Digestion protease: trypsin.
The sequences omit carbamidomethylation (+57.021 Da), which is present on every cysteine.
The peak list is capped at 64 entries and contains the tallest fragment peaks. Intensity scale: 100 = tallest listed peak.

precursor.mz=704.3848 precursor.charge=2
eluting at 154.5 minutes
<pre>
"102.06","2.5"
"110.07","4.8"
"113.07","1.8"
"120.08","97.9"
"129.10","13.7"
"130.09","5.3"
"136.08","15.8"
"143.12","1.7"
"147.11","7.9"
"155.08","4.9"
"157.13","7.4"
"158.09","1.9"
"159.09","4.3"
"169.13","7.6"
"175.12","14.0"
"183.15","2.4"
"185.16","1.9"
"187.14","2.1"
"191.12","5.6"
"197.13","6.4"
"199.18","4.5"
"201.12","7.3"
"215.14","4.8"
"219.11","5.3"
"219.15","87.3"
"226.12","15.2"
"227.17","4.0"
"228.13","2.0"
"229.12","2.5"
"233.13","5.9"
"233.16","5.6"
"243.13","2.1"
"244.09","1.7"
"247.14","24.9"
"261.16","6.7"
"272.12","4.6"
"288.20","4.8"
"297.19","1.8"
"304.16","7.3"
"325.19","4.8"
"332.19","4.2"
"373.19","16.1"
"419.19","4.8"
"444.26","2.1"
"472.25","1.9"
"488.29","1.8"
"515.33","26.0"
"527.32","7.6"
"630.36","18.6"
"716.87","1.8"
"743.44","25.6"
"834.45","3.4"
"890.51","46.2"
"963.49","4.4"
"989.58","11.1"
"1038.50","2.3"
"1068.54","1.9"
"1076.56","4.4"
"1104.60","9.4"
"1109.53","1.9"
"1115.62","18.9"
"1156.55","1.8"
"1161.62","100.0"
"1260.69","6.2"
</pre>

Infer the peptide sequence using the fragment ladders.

The neutral mass is 1406.755 Da for the 2+ precursor at m/z 704.3848.

y series (read from the C-terminus; start 19.018, water plus a proton):
y1 175.12: +156.10 = R
y2 288.20: +113.08 = L/I
y4 515.33: +227.13 = possibly A + R, or L/I + N, or Q + V (order not shown)
y5 630.36: +115.03 = D
y6 743.44: +113.08 = L/I
y7 890.51: +147.07 = F
y8 989.58: +99.07 = V
y9 1104.60: +115.02 = maybe D
y10 1161.62: +57.02 = G
y11 1260.69: +99.07 = V
Beyond the last y ion, up to the whole peptide (MH+): 147.07 = F

Starting from a proton (1.007), the b series reads from the N-terminus:
b2 247.14: +246.13 = possibly F + V (order not shown)
b3 304.16: +57.02 = G
b4 419.19: +115.03 = maybe D

From these steps alone: FVG(115.03 Da)VFLD(227.13 Da)LR. L = Leu or Ile.

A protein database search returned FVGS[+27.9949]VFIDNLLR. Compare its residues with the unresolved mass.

- S[+27.9949]: calculated 115.027, observed 115.03
- NL: calculated 227.127, observed 227.13
The peptide's calculated mass is 1406.756 Da.

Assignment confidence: 0.90
Annotation:
m/z 120.08: F immonium
m/z 158.09: y1-17
m/z 175.12: y1
m/z 199.18: internal LL-28
m/z 201.12: internal ID-28
m/z 219.15: a2
m/z 227.17: internal LL
m/z 228.13: internal NL
m/z 229.12: internal ID
m/z 233.16: internal FI-28
m/z 247.14: b2
m/z 261.16: internal FI
m/z 272.12: internal VGS[+27.9949]
m/z 288.20: y2
m/z 304.16: b3
m/z 419.19: b4
m/z 515.33: y4
m/z 630.36: y5
m/z 743.44: y6
m/z 890.51: y7
m/z 989.58: y8
m/z 1104.60: y9
m/z 1161.62: y10
m/z 1260.69: y11